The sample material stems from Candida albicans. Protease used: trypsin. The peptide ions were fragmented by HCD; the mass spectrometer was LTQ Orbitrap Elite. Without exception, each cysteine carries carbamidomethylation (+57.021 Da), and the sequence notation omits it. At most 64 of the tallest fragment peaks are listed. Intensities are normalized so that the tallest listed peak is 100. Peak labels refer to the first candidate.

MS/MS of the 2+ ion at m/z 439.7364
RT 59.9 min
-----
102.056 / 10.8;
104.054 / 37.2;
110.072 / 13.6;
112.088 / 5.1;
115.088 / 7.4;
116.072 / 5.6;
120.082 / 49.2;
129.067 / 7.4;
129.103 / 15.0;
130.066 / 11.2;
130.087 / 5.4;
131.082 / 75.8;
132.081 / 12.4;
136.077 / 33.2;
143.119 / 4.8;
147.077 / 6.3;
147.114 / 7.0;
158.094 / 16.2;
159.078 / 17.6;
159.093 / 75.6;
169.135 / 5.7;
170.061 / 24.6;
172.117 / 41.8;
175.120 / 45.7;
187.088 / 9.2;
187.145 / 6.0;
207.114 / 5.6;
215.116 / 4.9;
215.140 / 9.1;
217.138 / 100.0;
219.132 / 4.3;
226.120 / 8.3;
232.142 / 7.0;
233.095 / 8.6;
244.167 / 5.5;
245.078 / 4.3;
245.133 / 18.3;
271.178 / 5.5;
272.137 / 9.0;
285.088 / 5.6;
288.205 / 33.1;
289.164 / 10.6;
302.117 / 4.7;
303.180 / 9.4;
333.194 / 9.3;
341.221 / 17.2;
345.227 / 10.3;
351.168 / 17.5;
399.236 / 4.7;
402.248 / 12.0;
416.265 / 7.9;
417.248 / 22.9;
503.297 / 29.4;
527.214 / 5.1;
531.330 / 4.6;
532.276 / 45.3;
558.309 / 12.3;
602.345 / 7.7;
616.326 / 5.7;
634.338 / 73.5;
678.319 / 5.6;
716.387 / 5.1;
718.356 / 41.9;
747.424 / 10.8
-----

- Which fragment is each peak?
  104.05 = M immonium, 112.09 = R-NH3 immonium, 158.09 = y1-NH3, 175.12 = y1, 215.12 = y2-NH3, 217.14 = a2, 232.14 = y2, 245.13 = b2, 272.14 = y3-NH3, 289.16 = y3, 402.25 = y4, 503.30 = y5, 616.33 = y6-H2O, 634.34 = y6, 747.42 = y7

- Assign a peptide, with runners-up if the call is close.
  MIMTLGGR
Posterior probability: 99%
Further peaks fit a co-eluting peptide: YNWIGAR/2 at m/z 440.23, with 303.18 = y3, 416.27 = y4, 602.35 = y5, 716.39 = y6